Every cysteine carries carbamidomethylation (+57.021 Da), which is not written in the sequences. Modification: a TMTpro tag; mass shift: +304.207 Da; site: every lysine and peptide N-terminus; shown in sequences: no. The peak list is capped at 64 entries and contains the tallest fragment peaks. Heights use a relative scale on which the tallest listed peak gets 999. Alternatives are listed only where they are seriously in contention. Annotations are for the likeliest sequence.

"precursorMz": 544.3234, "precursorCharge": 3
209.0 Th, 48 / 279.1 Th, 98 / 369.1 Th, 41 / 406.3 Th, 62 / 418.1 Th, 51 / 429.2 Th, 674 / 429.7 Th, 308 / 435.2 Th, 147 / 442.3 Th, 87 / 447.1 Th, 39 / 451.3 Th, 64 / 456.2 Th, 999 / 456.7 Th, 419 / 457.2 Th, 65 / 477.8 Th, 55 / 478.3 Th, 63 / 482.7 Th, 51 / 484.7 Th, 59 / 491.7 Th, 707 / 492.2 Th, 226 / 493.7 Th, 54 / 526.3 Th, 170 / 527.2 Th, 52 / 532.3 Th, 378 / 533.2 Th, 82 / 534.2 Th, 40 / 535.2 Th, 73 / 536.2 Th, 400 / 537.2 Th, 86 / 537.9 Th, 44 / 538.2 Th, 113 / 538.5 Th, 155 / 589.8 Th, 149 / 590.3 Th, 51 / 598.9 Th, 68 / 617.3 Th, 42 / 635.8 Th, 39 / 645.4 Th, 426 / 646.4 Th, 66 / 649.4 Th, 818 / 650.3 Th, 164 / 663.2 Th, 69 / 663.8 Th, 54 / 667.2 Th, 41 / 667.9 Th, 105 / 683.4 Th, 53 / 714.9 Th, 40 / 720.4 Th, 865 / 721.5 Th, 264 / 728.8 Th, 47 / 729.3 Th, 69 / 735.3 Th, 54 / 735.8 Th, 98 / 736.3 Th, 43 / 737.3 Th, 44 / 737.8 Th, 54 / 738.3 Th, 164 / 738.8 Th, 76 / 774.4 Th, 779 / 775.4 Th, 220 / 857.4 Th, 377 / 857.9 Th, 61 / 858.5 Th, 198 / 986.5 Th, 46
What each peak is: y3 +FLR (435.2) | y4 +T (536.2) | y5 +L (649.4) | y6 +A (720.4) | y7 +H (857.4) | y7^2+ (429.2) | y8 +E (986.5) | y8^2+ (493.7) | b2 +IN (532.3) | b3 +I (645.4) | b4 +E (774.4) | b5^2+ +H (456.2) | b6^2+ +A (491.7) | b10^2+ (728.8) | b8-18^2+ (589.8) | a3 (617.3) | p-18^3+ (538.5) | b2 M+1 (533.2) | y4 M+1 (537.2) | b3 M+1 (646.4) | y5 M+1 (650.3) | y6 M+1 (721.5) | b4 M+1 (775.4)
Sequence: INIEHALTFLR 99%
Modified residues: only the fixed ones; Formula: C69[13C]7H124N18[15N]2O19; Calculated monoisotopic mass: 1629.9527 Da; Precursor error: -2.7 ppm; Share of listed intensity explained: 69%; Backbone bonds with an ion: 8 of 10; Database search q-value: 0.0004; Stretches of unproven order: I1-N2, F9-L10

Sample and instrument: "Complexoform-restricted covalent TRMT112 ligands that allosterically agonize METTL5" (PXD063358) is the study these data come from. The sample analysed here came from Homo sapiens. Experimental condition: strain: Ramos; material: cells; extract: streptavidin enrichment of probe-labelled proteins (protein-directed ABPP); method: TMT multiplex, MS3, Orbitrap; multiplexed conditions: DMSO or competitors FWG-1A, FWG-1B, FWG-2A, FWG-2B (50 µM, 3 h) followed by alkyne probes FWG-3A, FWG-3B, FWG-4A, FWG-4B (10 µM, 1 h); fraction: 10. Digestion protease: trypsin. Fragmented by CID. Expect fragment mass errors of up to 0.5 m/z.